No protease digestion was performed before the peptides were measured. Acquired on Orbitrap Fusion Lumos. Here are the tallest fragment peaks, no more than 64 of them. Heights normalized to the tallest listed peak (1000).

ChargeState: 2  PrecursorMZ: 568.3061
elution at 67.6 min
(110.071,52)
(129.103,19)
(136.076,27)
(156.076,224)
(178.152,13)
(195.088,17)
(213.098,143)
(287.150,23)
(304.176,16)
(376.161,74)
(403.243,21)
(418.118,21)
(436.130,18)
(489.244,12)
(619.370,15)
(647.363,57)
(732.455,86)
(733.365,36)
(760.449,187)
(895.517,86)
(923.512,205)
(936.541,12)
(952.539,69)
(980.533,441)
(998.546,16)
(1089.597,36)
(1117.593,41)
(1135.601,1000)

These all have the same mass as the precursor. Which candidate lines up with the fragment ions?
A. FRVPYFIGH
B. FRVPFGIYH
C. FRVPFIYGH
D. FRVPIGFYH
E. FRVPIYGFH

Pick C, FRVPFIYGH. b and y ions with a match: 7 for A, 7 for B, 11 for C, 5 for D and 5 for E.

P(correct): 99%
Peak labels: 110.071: Imm-H | 136.076: Imm-Y | 156.076: y1 | 195.088: y2-H2O | 213.098: y2 | 287.150: b2-NH3 | 304.176: b2 | 376.161: y3 | 403.243: b3 | 489.244: y4 | 619.370: a5 | 647.363: b5 | 732.455: a6 | 733.365: y6 | 760.449: b6 | 895.517: a7 | 923.512: b7 | 952.539: a8 | 980.533: b8 | 1135.601: parent